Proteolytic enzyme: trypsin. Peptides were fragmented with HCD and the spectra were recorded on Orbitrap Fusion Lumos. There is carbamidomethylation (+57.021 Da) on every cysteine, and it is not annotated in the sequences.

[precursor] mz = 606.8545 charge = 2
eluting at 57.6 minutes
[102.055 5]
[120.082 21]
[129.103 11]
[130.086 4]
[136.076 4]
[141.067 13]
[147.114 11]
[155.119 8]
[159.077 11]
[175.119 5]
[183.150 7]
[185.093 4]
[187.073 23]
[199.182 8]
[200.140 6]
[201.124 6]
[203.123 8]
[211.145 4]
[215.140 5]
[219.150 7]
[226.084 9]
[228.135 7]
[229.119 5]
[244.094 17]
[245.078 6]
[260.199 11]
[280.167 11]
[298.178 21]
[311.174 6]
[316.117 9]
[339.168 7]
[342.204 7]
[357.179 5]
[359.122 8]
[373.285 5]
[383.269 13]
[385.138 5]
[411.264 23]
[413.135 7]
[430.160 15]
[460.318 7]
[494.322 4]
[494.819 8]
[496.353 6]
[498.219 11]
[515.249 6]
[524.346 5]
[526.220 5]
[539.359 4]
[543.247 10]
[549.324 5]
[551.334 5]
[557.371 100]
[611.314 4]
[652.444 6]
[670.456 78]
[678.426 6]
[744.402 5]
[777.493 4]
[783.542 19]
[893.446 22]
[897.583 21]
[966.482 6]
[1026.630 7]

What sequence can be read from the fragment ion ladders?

Neutral precursor mass: 1211.694 Da, from m/z 606.8545 at charge 2+.

For the y series, read from the C-terminus and start from water plus a proton (19.018):
y1 147.114: +128.096 = K
y2 260.199: +113.085 = L/I
y3 373.285: +113.086 = L/I
y4 460.318: +87.033 = S
y5 557.371: +97.053 = P
y6 670.456: +113.085 = L/I
y7 783.542: +113.086 = L/I
y8 897.583: +114.041 = N
y9 1026.630: +129.047 = E
Gap from the last y ion to MH+: 186.07 = a mass that would fit W, or A + D, or E + G

b ions in order from the N-terminus, measured from a proton (1.007):
b(n) 187.073: +186.066 = a mass that would fit W, or A + D, or E + G
b(n) 316.117: +129.044 = E
b(n) 430.160: +114.043 = N
b(n) 543.247: +113.087 = L/I

That gives {186.066}ENLLPSLLK; these steps do not settle the rest. I and L are not distinguished.

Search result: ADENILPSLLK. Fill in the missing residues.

- AD: calculated 186.064, observed 186.066
Total: 1211.676 Da calculated, 1211.694 Da from the precursor.

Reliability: 0.90
Matched peaks:
| m/z | ion |
|---|---|
| 147.114 | y1+ |
| 260.199 | y2+ |
| 373.285 | y3+ |
| 460.318 | y4+ |
| 557.371 | y5+ |
| 670.456 | y6+ |
| 783.542 | y7+ |
| 897.583 | y8+ |
| 1026.630 | y9+ |
| 187.073 | b2+ |
| 316.117 | b3+ |
| 430.160 | b4+ |
| 543.247 | b5+ |
| 129.103 | y1-H2O+ |
| 130.086 | y1-NH3+ |
| 539.359 | y5-H2O+ |
| 652.444 | y6-H2O+ |
| 383.269 | y7-H2O++ |
| 413.135 | b4-NH3+ |
| 526.220 | b5-NH3+ |
| 159.077 | a2+ |
| 515.249 | a5+ |
| 183.150 | int(LP-CO) |
| 185.093 | int(PS) |
| 200.140 | int(NI-CO) |
| 201.124 | int(SL) |
| 211.145 | int(LP) |
| 226.084 | int(EN-H2O) |
| 228.135 | int(NI) |
| 244.094 | int(EN) |
| 245.078 | int(DE) |
| 280.167 | int(LPS-H2O) |
| 298.178 | int(LPS) |
| 339.168 | int(ENI-H2O) |
| 357.179 | int(ENI) |
| 359.122 | int(DEN) |
| 411.264 | int(ILPS) |
| 102.055 | Imm-E |